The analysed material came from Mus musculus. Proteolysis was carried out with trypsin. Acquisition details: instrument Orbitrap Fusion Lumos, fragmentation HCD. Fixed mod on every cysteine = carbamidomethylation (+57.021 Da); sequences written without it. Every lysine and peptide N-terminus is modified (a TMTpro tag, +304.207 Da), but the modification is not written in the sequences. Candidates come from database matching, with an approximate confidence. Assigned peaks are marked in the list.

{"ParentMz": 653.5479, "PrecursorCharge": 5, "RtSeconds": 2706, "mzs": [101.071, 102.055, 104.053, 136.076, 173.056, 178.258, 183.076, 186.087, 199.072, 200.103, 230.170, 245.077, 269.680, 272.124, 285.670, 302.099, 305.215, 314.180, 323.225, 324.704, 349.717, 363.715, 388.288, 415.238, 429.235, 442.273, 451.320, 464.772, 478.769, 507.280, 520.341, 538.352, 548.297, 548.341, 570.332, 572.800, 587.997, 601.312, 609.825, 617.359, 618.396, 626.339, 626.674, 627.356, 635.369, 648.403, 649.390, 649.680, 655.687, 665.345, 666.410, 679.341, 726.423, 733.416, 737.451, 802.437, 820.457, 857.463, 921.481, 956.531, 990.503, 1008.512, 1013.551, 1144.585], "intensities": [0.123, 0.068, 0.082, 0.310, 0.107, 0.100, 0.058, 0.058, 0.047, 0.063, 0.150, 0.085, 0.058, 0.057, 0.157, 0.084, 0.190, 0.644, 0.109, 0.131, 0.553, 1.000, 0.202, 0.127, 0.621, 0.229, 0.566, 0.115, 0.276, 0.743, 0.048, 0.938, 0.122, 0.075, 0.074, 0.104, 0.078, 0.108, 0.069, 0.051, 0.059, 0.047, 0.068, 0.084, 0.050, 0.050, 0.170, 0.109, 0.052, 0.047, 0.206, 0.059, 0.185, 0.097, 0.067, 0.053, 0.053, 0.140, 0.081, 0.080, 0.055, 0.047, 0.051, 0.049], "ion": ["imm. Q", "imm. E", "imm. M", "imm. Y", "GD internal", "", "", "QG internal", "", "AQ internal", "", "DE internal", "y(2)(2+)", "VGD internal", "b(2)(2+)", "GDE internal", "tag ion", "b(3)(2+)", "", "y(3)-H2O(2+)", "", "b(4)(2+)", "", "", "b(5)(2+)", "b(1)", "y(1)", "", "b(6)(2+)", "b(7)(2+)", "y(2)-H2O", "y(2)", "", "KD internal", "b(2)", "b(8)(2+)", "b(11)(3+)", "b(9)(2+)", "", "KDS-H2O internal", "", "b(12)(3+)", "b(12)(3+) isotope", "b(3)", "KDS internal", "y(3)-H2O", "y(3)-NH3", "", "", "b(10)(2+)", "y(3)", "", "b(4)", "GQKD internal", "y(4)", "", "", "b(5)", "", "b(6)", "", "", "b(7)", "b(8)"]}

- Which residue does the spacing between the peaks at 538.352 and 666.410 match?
  Subtraction gives 128.058, which matches the residue mass of glutamine (Q) (128.059).

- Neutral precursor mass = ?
  3262.703 Da, where the mass equals 5 times (m/z − 1.00728).

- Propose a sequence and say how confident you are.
  * HQGVMVGMGQKDSYVGDEAQSK (prob. 99%)

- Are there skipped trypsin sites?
  1, namely after K11.

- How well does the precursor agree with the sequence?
  That is an error of +4.1 ppm, since the calculated m/z is 653.5452.

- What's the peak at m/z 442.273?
  Ion b(1) is the peak at m/z 442.273: the first residue (H), charge 1+.